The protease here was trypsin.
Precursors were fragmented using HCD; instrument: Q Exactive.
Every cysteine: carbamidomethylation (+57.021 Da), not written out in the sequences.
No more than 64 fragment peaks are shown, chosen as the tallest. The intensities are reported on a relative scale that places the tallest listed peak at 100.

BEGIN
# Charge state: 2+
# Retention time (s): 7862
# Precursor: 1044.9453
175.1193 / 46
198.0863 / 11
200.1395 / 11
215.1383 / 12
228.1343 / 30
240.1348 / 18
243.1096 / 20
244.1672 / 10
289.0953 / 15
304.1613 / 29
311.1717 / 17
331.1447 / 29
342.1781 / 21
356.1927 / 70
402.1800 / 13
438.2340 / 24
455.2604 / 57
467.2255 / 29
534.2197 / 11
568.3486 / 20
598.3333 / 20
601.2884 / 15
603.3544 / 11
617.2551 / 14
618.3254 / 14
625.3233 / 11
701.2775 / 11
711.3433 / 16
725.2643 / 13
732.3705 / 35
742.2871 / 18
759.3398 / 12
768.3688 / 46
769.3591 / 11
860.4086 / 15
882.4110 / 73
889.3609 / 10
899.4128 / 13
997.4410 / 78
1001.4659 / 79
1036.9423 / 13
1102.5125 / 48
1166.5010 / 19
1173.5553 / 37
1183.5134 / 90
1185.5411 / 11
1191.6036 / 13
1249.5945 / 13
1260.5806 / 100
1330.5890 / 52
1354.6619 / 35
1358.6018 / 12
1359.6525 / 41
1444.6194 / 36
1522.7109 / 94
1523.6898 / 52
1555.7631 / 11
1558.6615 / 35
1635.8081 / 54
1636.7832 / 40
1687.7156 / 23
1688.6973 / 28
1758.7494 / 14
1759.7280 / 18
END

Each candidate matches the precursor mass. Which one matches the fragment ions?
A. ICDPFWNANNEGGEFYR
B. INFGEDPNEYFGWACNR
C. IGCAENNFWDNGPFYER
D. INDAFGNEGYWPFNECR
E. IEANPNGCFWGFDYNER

The answer is C, IGCAENNFWDNGPFYER. Compare the matched b and y ions: 1 for A, 2 for B, 15 for C, 2 for D and 2 for E.

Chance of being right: 0.99
Fragment annotation: 175.12 -> y1 | 304.16 -> y2 | 467.23 -> y3 | 711.34 -> y5 | 768.37 -> y6 | 882.41 -> y7 | 997.44 -> y8 | 1183.51 -> y9 | 1330.59 -> y10 | 1444.62 -> y11 | 1558.66 -> y12 | 1687.72 -> y13 | 1758.75 -> y14 | 331.14 -> b3 | 402.18 -> b4 | 1166.50 -> y9-NH3 | 742.29 -> b7-NH3 | 889.36 -> b8-NH3 | 289.10 -> internal GCA